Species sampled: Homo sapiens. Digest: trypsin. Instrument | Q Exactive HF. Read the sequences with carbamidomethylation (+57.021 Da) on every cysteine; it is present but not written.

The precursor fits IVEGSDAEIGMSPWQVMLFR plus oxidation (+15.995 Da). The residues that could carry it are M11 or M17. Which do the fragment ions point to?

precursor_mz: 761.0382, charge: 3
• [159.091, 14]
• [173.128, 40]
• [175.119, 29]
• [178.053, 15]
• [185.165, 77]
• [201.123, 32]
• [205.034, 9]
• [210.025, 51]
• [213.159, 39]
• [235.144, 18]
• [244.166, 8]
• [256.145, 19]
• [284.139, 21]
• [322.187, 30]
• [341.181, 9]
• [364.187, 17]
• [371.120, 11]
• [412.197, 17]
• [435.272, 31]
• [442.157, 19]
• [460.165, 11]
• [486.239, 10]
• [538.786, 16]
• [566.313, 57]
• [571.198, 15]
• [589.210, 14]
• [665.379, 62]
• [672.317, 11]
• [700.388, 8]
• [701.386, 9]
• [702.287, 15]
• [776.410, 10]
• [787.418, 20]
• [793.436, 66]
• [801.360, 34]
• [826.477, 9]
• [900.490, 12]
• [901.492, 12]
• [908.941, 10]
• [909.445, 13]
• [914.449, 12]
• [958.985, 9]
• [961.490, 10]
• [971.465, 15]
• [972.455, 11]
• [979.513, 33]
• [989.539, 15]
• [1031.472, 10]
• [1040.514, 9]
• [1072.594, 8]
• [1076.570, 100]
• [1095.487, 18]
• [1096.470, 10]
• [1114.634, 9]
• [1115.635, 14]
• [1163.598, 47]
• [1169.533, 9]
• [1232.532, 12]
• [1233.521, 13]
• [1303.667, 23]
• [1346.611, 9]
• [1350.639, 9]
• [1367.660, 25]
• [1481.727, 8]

Site: M11. Peptide: IVEGSDAEIGM[Oxidation]SPWQVMLFR. The signal assigned to y5+ at 665.379, y6+ at 793.436 and y8+ at 1076.570 is compatible with M11 and not with M17.

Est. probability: 99%
Explained peaks: y1+ (175.12), y2+ (322.19), y3+ (435.27), y4+ (566.31), y5+ (665.38), y6+ (793.44), y7+ (979.51), y8+ (1076.57), y8++ (538.79), y9+ (1163.60), y11+ (1367.66), b2+ (213.16), b7+ (672.32), b8+ (801.36), b9+ (914.45), b10+ (971.47), y6-NH3+ (776.41), y11-CH4SO+ (1303.67), y11-NH3+ (1350.64), a2+ (185.17), internal-PW-CO (256.15), internal-PW (284.14), internal-PWQ (412.20), imm. W (159.09)